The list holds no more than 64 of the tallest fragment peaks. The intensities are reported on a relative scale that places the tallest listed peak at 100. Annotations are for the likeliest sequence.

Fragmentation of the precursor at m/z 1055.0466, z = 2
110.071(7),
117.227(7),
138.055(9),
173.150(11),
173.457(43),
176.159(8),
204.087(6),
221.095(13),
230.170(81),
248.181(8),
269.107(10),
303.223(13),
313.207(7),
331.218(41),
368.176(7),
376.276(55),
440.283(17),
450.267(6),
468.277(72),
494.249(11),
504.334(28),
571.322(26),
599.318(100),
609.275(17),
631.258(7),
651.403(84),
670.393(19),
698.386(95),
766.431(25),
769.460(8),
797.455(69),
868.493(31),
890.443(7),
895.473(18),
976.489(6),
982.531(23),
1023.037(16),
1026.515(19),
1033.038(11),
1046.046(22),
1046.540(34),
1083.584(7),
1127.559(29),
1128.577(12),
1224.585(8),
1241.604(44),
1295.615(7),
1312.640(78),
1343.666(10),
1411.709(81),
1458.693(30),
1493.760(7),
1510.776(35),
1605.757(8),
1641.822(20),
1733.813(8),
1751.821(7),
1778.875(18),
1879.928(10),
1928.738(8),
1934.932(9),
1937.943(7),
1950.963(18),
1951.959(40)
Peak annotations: y1 = 376.276; y2 = 504.334; y3 = 651.403; y4 = 766.431; y5 = 895.473; y6 = 1026.515; y7 = 1127.559; y8 = 1241.604; y9 = 1312.640; y10 = 1411.709; y11 = 1510.776; y12 = 1641.822; y13 = 1778.875; b1 = 331.218; b2 = 468.277; b3 = 599.318; b4 = 698.386; b5 = 797.455; b6 = 868.493; b7 = 982.531; b8 = 1083.584; b10 = 1343.666; b11 = 1458.693; b12 = 1605.757; b13 = 1733.813; y8-NH3 = 1224.585; y9-NH3 = 1295.615; y11-NH3 = 1493.760; b2-H2O = 450.267; a1 = 303.223; a2 = 440.283; a3 = 571.322; a4 = 670.393; a5 = 769.460; prec-H2O++ = 1046.046; prec-NH3++ = 1046.540; int. HM = 269.107; int. HMV = 368.176; H immonium = 110.071; whole tag = 230.170
Leading candidate: (tmt)-THMVVANTMEDFQK(tmt)
Confidence in the match: 99%
Chemical formula: C86[13C]8H151N21[15N]2O27S2 | Bond coverage: 13 of 13 | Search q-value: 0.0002 | Source protein: Bifunctional glutamate/proline--tRNA ligase (EPRS1, P07814) | Residues: 1422-1435 | Organism: Homo sapiens | Measured neutral mass: 2108.079 Da

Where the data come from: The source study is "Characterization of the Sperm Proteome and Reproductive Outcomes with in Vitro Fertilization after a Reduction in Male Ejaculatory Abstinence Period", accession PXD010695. In terms of species, the sample is from Homo sapiens. Enzyme used for proteolysis: trypsin. The mass spectrometer used was Orbitrap Fusion, with HCD as the fragmentation method.